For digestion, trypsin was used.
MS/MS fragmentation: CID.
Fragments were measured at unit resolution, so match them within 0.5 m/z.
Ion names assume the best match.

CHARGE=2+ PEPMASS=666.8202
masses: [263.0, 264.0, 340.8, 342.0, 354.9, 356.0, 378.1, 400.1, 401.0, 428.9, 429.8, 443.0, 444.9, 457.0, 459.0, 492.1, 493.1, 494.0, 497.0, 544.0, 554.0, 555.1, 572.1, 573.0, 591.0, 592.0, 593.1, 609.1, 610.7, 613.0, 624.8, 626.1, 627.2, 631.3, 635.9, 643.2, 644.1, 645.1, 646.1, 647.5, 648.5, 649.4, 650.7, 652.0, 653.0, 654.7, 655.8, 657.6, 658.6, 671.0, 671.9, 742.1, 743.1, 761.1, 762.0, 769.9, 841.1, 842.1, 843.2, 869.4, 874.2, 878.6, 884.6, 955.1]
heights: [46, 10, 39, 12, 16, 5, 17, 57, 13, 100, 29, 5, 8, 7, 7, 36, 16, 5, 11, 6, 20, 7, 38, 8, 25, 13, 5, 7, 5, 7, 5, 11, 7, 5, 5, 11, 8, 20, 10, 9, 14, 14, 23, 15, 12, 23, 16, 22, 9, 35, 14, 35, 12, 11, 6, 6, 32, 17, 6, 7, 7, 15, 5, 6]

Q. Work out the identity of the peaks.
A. 263.0: y2 +PF | 378.1: y3 +D | 492.1: y4 +N | 591.0: y5 +V | 761.1: y7 +VA | 874.2: y8 +L | 459.0: b4 | 572.1: b5 +L | 671.0: b6 +V | 742.1: b7 +A | 841.1: b8 +V | 955.1: b9 +N | 645.1: y6-NH3 | 554.0: b5-H2O | 544.0: a5 | 657.6: prec-H2O^2+ | 493.1: y4 isotope | 555.1: b5-H2O isotope | 573.0: b5 isotope | 592.0: y5 isotope | 646.1: y6-NH3 isotope | 671.9: b6 isotope | 743.1: b7 isotope | 762.0: y7 isotope | 842.1: b8 isotope

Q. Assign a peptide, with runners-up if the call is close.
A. DDVELVAVNDPF (almost certain, 99%)

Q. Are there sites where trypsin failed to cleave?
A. None present.

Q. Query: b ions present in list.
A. b4, b5, b6, b7, b8 and b9.